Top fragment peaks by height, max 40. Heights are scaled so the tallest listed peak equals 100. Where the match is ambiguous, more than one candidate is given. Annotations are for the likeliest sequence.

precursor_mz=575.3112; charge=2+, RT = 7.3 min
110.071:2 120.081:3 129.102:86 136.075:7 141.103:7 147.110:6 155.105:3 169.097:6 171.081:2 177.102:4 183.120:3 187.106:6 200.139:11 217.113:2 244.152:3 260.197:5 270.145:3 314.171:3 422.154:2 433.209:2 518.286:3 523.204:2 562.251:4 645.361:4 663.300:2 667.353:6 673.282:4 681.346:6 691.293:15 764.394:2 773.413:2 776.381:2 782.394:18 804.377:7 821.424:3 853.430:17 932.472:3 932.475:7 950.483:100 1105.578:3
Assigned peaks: y2 260.197, y4 518.286, y5 681.346, y6 782.394, y7 853.430, y8 950.483, b2 200.139, y1-H2O 129.102, y8-H2O 932.472, internal PA-CO 141.103, internal PA 169.097, internal PAT 270.145, internal YEE 422.154, internal PATY 433.209, internal TYEE 523.204, internal PATYE 562.251, internal PATYEE 691.293, imm(Y) 136.075
Best candidate: AKPATYEEIK
Confidence: secure
Close rivals: none
Calculated monoisotopic mass: 1148.6077 Da
Intensity explained: 79%
Bonds covered: 6 of 9
Precursor neutral mass: 1148.608 Da
Specificity: one end was not made by the enzyme

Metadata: The digesting enzyme was trypsin.